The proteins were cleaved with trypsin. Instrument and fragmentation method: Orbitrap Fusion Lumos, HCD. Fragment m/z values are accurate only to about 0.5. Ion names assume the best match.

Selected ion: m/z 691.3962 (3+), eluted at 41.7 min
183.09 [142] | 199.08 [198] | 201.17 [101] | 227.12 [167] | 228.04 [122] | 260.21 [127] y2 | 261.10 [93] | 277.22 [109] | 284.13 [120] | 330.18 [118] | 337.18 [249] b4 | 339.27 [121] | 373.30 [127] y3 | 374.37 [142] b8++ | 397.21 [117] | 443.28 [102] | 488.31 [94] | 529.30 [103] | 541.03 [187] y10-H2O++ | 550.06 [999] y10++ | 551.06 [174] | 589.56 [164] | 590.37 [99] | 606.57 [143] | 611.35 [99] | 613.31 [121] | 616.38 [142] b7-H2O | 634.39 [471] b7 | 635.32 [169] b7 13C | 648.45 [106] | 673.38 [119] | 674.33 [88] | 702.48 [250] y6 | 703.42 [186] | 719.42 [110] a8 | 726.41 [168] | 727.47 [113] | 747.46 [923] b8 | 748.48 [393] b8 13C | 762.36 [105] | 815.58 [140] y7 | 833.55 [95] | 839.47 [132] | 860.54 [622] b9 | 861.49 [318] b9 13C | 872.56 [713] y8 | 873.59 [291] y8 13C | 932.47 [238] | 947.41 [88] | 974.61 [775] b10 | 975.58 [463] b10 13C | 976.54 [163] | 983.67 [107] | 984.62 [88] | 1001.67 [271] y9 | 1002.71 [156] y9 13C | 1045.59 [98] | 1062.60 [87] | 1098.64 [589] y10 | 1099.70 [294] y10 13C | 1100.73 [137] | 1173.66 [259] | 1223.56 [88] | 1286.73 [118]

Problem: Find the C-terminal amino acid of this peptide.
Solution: Lysine [K].

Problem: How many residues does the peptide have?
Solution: Its length is 20 residues.

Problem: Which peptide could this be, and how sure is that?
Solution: AGAHPTVLLNPEGLSEILLK [99%]